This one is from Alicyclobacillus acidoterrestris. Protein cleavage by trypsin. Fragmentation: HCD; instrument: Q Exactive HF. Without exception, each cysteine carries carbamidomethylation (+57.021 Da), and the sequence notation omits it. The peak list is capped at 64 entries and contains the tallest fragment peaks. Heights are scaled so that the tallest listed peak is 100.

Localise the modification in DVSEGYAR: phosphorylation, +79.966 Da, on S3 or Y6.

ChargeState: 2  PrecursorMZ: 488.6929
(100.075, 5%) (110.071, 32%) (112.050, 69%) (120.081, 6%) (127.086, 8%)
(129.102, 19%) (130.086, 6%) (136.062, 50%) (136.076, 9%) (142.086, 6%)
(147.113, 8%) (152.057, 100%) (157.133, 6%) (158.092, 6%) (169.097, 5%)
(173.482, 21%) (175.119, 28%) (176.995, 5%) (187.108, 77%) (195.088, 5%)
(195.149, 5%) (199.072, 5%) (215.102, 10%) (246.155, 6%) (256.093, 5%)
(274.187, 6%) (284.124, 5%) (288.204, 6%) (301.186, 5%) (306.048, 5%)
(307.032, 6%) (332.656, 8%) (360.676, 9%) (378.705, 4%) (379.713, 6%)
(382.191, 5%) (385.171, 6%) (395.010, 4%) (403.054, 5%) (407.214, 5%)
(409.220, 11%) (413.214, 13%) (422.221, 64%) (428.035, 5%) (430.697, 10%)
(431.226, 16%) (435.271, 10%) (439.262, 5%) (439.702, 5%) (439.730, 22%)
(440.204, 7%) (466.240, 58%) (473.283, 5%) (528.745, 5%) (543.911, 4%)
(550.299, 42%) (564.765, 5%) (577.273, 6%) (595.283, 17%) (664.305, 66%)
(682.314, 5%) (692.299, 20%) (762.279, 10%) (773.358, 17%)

S3 bears the modification, and the peptide is DVS[Phospho]EGYAR. The evidence from y3 at 409.220, y4 at 466.240 and y5 at 595.283 fits S3 and not Y6.

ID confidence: 99%
Ion assignments:
- y1, 175.119
- y2, 246.155
- y3, 409.220
- y4, 466.240
- y5, 595.283
- y6, 762.279
- b2, 215.102
- y1-NH3, 158.092
- y5-H2O, 577.273
- y6-H3PO4, 664.305
- y6-H3PO4 2+, 332.656
- y7-H3PO4 2+, 382.191
- b3-H3PO4, 284.124
- a2, 187.108
- parent-H3PO4 2+, 439.702
- immonium Y, 136.076